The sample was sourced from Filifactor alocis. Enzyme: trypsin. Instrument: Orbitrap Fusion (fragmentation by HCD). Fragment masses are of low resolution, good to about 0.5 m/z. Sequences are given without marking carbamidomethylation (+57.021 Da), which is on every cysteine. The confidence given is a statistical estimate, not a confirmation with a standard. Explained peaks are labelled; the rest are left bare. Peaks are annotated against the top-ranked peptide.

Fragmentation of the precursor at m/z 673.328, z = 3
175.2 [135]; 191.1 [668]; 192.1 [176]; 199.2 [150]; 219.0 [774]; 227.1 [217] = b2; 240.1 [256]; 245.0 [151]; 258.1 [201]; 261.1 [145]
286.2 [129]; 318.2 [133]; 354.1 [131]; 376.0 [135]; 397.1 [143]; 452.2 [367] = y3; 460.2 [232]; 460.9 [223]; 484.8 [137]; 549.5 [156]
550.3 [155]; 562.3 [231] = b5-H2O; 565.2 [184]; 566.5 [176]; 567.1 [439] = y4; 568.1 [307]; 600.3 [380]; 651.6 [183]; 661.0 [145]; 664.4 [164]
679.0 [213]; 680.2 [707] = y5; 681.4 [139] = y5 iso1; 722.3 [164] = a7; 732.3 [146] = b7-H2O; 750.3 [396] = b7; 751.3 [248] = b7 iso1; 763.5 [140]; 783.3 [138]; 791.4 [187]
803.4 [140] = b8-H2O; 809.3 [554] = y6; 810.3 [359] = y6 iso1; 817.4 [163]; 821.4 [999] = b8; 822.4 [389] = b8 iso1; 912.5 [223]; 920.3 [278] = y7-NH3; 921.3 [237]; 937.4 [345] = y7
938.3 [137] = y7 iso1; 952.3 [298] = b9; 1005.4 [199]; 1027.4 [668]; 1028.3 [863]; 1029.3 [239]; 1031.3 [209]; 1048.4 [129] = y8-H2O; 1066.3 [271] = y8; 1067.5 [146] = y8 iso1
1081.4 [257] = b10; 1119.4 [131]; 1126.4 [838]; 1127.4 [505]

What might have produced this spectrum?
LLHTDVAAMEQELDNYR
Certainty: 0.99

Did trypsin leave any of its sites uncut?
No.

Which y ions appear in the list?
y3, y4, y5, y6, y7 and y8.

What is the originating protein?
DNA replication protein DnaC (HMPREF0389_01586, D6GTZ6), residues 53 to 69.

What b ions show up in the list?
b2, b7, b8, b9 and b10.